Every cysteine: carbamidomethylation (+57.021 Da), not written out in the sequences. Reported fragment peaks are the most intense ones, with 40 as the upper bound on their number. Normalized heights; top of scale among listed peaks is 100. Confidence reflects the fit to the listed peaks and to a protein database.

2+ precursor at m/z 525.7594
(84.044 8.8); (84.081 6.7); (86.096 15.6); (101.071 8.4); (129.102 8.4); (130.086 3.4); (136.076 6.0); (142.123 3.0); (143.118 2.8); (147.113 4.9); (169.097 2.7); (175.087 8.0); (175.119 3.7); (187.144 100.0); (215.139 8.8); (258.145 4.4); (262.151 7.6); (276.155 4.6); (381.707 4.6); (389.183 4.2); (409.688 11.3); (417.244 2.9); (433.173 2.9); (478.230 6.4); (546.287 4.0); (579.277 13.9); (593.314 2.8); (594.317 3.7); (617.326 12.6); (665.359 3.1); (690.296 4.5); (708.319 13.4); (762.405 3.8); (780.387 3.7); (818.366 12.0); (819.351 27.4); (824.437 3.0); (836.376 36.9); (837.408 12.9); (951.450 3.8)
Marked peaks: 84.044 = imm E-H2O; 84.081 = imm K-NH3; 86.096 = imm L/I; 101.071 = imm Q; 129.102 = y1-H2O; 130.086 = y1-NH3; 147.113 = y1; 187.144 = a2; 215.139 = b2; 258.145 = y2-H2O; 276.155 = y2; 409.688 = y6-H2O++; 433.173 = internal-ETW[+15.9949]; 478.230 = y3; 579.277 = y4; 708.319 = y5; 818.366 = y6-H2O; 819.351 = y6-NH3; 836.376 = y6
Best match: TIQETW[+15.9949]EK (confidence 0.90)
Modified residues: oxidation on W6 | Formula: C46H71N11O17 | Theoretical neutral mass: 1049.5029 Da | Intensity explained: 74% | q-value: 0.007 | Protein: Cyanobacterial aminoacyl-tRNA synthetase CAAD domain-containing protein (KIW84_030058, A0A9D4XS07) | Species: Pisum sativum | Stretches of unproven order: T1-I2

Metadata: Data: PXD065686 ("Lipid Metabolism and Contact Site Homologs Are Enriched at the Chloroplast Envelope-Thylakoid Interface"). Sampled organism(s): Lathyrus oleraceus. Experimental condition: material: chloroplast membrane fraction; extract: sucrose gradient membrane fraction, in-gel tryptic digest. The proteins had been digested by trypsin. Spectra from Orbitrap Eclipse.